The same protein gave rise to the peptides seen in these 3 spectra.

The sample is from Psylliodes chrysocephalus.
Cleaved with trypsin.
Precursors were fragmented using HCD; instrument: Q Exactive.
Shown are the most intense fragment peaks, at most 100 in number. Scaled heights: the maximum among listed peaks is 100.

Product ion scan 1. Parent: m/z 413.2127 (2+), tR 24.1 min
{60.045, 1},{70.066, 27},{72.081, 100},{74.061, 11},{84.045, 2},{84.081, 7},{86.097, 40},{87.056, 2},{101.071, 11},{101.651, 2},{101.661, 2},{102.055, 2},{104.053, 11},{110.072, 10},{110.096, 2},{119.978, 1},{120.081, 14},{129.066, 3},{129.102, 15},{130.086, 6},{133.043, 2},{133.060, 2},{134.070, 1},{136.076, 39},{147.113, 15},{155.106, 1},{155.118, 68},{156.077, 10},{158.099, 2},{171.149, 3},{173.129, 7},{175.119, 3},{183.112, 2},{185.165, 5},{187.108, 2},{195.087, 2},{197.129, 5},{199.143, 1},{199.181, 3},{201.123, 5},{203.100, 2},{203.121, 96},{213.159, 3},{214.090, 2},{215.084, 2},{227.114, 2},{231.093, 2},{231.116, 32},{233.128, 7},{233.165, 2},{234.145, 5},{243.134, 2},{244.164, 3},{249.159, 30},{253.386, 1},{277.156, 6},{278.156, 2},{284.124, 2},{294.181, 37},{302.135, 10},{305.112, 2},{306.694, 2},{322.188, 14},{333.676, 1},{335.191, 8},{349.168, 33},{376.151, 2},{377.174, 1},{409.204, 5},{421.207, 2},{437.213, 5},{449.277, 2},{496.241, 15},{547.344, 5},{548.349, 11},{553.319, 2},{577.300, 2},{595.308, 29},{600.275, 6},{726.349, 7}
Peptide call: VMVSDFK
ID confidence: confident
Matched peaks:
| m/z | ion |
|---|---|
| 147.113 | y1 |
| 294.181 | y2 |
| 409.204 | y3 |
| 496.241 | y4 |
| 595.308 | y5 |
| 726.349 | y6 |
| 231.116 | b2 |
| 129.102 | y1-H2O |
| 130.086 | y1-NH3 |
| 277.156 | y2-NH3 |
| 577.300 | y5-H2O |
| 203.121 | a2 |
| 187.108 | int VS |
| 284.124 | int VSD-H2O |
| 302.135 | int VSD |
| 60.045 | Imm-S |
| 72.081 | Imm-V |
| 84.081 | Imm-K-NH3 |
| 104.053 | Imm-M |
| 120.081 | Imm-F |

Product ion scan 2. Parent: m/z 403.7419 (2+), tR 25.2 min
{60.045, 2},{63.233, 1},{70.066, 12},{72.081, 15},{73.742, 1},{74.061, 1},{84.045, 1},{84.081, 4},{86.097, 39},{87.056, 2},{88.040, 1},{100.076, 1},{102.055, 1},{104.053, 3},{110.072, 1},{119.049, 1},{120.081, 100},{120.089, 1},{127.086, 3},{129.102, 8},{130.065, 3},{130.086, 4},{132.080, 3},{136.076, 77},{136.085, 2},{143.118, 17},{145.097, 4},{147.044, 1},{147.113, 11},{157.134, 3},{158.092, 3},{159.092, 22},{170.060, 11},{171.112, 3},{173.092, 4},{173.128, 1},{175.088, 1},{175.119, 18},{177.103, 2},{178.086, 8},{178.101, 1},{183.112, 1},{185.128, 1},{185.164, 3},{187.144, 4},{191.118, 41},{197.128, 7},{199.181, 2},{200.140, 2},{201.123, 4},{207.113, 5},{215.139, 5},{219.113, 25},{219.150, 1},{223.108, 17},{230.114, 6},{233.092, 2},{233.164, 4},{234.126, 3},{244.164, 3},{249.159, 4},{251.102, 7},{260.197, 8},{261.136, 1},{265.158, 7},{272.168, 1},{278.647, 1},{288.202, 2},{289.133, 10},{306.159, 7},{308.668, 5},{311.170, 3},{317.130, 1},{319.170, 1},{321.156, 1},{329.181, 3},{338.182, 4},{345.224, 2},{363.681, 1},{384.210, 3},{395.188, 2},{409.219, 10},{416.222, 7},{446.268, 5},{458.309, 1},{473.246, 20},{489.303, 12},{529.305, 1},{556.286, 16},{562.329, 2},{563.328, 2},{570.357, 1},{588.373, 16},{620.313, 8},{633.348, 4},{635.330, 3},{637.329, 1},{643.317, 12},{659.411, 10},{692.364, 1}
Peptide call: FAVTQIK
ID confidence: probable
Matched peaks:
| m/z | ion |
|---|---|
| 147.113 | y1 |
| 260.197 | y2 |
| 489.303 | y4 |
| 588.373 | y5 |
| 659.411 | y6 |
| 219.113 | b2 |
| 129.102 | y1-H2O |
| 130.086 | y1-NH3 |
| 570.357 | y5-H2O |
| 191.118 | a2 |
| 311.170 | int VTQ-H2O |
| 329.181 | int VTQ |
| 72.081 | Imm-V |
| 74.061 | Imm-T |
| 84.045 | Imm-Q-NH3 |
| 84.081 | Imm-K-NH3 |
| 86.097 | Imm-L/I |
| 120.081 | Imm-F |

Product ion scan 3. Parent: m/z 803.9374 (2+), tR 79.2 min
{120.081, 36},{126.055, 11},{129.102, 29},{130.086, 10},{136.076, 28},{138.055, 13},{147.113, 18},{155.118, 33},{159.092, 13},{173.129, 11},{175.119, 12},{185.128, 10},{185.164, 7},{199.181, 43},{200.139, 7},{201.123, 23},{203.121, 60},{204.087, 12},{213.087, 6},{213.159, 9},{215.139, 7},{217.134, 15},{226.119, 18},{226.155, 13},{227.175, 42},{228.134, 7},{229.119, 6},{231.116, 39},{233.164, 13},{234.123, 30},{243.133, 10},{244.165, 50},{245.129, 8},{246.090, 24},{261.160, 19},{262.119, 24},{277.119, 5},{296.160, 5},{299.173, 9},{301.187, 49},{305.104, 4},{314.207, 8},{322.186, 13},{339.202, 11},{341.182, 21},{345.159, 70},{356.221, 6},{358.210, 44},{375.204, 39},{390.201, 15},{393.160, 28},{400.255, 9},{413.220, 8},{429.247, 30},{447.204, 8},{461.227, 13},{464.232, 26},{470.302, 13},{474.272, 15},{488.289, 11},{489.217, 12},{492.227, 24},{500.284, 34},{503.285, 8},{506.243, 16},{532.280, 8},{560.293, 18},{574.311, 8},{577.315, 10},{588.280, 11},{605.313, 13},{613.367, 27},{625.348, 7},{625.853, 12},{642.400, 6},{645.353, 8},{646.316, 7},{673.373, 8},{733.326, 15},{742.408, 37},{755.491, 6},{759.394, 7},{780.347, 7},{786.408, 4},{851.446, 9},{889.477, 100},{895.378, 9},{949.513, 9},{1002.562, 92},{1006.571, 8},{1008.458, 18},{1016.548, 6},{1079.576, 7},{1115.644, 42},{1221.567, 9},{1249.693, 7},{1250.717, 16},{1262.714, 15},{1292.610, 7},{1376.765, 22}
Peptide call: VMNFLLFELAANPK
ID confidence: confident
Matched peaks:
| m/z | ion |
|---|---|
| 147.113 | y1 |
| 244.165 | y2 |
| 358.210 | y3 |
| 429.247 | y4 |
| 500.284 | y5 |
| 613.367 | y6 |
| 742.408 | y7 |
| 889.477 | y8 |
| 1002.562 | y9 |
| 1115.644 | y10 |
| 1262.714 | y11 |
| 1376.765 | y12 |
| 231.116 | b2 |
| 345.159 | b3 |
| 492.227 | b4 |
| 605.313 | b5 |
| 129.102 | y1-H2O |
| 130.086 | y1-NH3 |
| 226.155 | y2-H2O |
| 341.182 | y3-NH3 |
| 588.280 | b5-NH3 |
| 203.121 | a2 |
| 464.232 | a4 |
| 577.315 | a5 |
| 185.128 | int LA |
| 199.181 | int LL-CO |
| 215.139 | int EL-CO |
| 227.175 | int LL |
| 233.164 | int FL-CO |
| 234.123 | int NF-CO |
| 243.133 | int EL |
| 246.090 | int MN |
| 261.160 | int FL |
| 262.119 | int NF |
| 277.119 | int FE |
| 375.204 | int NFL |
| 390.201 | int LFE |
| 393.160 | int MNF |
| 488.289 | int NFLL |
| 503.285 | int LLFE |
| 506.243 | int MNFL |
| 120.081 | Imm-F |

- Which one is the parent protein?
  Cytochrome P450 (PSYICH_LOCUS11538, A0A9P0GI74).

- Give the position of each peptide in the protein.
  VMVSDFK (89-95), VMNFLLFELAANPK (304-317), FAVTQIK (446-452).

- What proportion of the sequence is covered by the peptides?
  6% (28 of 497 residues).